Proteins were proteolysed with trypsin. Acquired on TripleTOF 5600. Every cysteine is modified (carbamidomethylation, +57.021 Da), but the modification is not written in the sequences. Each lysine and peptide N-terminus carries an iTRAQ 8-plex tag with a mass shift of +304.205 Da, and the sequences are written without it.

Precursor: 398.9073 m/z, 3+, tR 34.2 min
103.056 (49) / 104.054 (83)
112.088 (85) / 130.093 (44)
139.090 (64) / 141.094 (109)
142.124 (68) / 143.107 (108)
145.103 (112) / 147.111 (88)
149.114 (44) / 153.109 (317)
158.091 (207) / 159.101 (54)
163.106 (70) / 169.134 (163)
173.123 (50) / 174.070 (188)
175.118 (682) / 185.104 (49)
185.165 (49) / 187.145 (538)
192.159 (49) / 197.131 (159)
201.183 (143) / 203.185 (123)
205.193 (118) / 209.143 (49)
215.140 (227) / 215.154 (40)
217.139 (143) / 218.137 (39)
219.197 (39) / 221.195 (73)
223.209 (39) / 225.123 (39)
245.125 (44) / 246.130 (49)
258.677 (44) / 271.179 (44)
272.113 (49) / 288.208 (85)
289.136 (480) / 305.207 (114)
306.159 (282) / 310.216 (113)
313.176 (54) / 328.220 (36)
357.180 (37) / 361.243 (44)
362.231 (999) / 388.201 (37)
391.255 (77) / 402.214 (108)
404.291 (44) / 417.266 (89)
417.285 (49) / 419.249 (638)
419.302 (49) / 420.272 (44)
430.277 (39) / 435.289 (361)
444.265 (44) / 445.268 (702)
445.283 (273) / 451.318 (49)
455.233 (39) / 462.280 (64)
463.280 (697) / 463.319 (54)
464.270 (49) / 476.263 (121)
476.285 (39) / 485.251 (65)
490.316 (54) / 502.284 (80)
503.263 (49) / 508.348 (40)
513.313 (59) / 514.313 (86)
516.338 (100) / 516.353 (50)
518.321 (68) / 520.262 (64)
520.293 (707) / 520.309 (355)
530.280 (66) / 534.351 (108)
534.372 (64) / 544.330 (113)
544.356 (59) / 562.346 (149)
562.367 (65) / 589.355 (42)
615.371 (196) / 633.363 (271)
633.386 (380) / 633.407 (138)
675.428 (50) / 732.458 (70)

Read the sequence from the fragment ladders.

Charge 3+ and m/z 398.9073 put the neutral mass of the precursor at 1193.700 Da.

With water plus a proton (19.018) as the starting point, the y ladder from the C-terminus reads:
y1 175.118: +156.100 = R
y2 306.159: +131.041 = M
y3 419.249: +113.090 = L/I
y4 520.293: +101.044 = T
y5 633.386: +113.093 = L/I
y6 732.458: +99.072 = V
What remains between the final y ion and the whole peptide (MH+)? 462.25 = an unread stretch

With a proton (1.007) as the starting point, the b ladder from the N-terminus reads:
b1 362.231: +361.224 = G with the terminal +304.21
b2 463.280: +101.049 = T
b3 562.346: +99.066 = V
b4 675.428: +113.082 = L/I

It matches GTVLTLMR, which is 1193.711 Da by calculation. These steps cannot tell L from I.

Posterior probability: 0.99
Peaks accounted for: 362.231 -> b1; 520.293 -> y4; 445.268 -> b2-H2O; 463.280 -> b2; 175.118 -> y1; 419.249 -> y3; 187.145 -> internal LT-CO; 289.136 -> y2-NH3; 633.386 -> y5; 435.289 -> a2; 306.159 -> y2; 215.140 -> internal LT; 158.091 -> y1-NH3; 615.371 -> y5-H2O; 562.346 -> b3; 544.330 -> b3-H2O; 402.214 -> y3-NH3; 534.351 -> a3; 112.088 -> imm R-NH3; 104.054 -> imm M; 502.284 -> y4-H2O; 732.458 -> y6; 675.428 -> b4; 503.263 -> y4-NH3; 328.220 -> internal LTL